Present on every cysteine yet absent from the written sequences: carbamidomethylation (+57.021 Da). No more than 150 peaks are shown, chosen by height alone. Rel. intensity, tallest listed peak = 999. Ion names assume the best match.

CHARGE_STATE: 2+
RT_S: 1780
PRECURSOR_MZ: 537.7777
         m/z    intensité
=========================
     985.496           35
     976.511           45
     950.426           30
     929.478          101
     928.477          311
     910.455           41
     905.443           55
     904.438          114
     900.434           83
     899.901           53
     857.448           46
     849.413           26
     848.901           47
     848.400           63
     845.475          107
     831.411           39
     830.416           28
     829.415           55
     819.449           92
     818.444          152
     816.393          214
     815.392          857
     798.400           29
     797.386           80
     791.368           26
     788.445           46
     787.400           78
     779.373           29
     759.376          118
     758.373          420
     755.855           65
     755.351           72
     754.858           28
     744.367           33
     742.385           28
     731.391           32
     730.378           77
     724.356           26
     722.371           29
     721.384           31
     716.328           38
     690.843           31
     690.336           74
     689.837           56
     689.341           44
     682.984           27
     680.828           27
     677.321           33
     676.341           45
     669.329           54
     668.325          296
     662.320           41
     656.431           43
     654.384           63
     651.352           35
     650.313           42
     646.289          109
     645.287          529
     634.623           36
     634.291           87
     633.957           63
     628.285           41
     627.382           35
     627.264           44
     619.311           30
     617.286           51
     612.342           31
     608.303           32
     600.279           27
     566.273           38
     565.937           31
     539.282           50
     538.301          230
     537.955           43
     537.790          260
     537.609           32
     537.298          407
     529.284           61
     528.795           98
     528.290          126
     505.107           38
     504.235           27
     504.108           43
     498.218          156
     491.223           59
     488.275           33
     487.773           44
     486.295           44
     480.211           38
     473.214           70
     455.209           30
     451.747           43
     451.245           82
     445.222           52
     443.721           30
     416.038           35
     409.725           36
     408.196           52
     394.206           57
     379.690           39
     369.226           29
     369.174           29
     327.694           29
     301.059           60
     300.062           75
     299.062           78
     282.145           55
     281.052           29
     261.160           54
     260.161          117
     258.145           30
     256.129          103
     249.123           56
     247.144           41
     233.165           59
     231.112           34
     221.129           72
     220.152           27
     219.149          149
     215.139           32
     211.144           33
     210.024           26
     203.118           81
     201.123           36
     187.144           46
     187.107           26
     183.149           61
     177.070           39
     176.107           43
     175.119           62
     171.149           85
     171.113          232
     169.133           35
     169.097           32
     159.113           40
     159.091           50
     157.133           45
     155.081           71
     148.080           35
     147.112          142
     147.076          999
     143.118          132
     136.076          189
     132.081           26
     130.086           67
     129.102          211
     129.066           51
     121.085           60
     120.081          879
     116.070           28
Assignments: 147.08 (y2 +GA); 260.16 (y3 +I); 904.44 (y9); 171.11 (b2 +VA); 668.33 (b7); 815.39 (b8 +F); 928.48 (b9 +I); 985.50 (b10 +G); 129.07 (y2-H2O); 650.31 (b7-H2O); 797.39 (b8-H2O); 143.12 (a2); 787.40 (a8); 169.10 (int. AP); 233.17 (int. FI-CO); 261.16 (int. FI); 282.15 (int. PPS); 369.17 (int. PPSS); 498.22 (int. PPSSE); 645.29 (int. PPSSEF); 120.08 (imm. F); 121.09 (imm. F isotope); 148.08 (y2 isotope); 646.29 (int. PPSSEF isotope); 669.33 (b7 isotope); 816.39 (b8 isotope); 905.44 (y9 isotope); 929.48 (b9 isotope)
Putative peptide: VAPPSSEFIGA
Estimated probability: 0.98
PTMs: none | Elemental formula: C49H75N11O16 | Calculated mass: 1073.5393 Da | Precursor error: +1.4 ppm | Matched intensity: 43% | Backbone bonds with an ion: 5 of 10 | Measured neutral mass: 1073.541 Da

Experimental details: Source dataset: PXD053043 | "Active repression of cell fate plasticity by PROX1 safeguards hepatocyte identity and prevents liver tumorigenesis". Species: Mus musculus. Sample conditions: strain: C57BL/6N; extract: nuclear lysate immunoprecipitation. Proteins were subjected to digestion with trypsin. Acquired on Orbitrap Exploris 480 with HCD.